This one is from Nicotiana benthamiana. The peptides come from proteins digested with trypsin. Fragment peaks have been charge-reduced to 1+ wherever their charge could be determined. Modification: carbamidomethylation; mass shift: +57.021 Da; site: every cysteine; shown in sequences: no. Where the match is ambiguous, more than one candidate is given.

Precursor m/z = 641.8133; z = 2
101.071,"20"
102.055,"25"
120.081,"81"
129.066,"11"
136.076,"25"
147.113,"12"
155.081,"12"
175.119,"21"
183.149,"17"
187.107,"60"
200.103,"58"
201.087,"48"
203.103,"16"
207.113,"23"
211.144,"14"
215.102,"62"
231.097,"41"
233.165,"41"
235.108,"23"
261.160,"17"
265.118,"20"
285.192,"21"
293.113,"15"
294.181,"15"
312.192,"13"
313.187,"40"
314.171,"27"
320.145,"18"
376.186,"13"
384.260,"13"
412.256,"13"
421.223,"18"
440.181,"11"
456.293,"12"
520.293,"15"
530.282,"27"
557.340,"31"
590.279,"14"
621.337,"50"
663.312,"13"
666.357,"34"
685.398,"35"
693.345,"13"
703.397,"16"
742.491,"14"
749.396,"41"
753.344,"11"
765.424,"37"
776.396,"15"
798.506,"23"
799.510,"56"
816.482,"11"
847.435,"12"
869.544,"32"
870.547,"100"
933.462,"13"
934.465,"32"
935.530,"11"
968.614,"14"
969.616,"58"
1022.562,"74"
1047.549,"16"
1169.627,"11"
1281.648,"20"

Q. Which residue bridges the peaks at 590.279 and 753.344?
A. The two peaks differ by 163.065; this matches tyrosine (Y), residue mass 163.063.

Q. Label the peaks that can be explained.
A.
y3 320.145
y5 530.282
y6 693.345
b2 215.102
b3 314.171
b5 590.279
b6 753.344
y2-H2O 201.087
a2 187.107
PIT-H2O internal 294.181
PIT internal 312.192
VFE internal 376.186
FEY internal 440.181
immonium E 102.055
immonium F 120.081
immonium Y 136.076

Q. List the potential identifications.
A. DVVFEYPITEA
Confidence: 99%
Other candidates: none

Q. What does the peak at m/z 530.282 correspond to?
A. The peak at m/z 530.282 is y5: the last 5 residues (PITEA), charge 1+.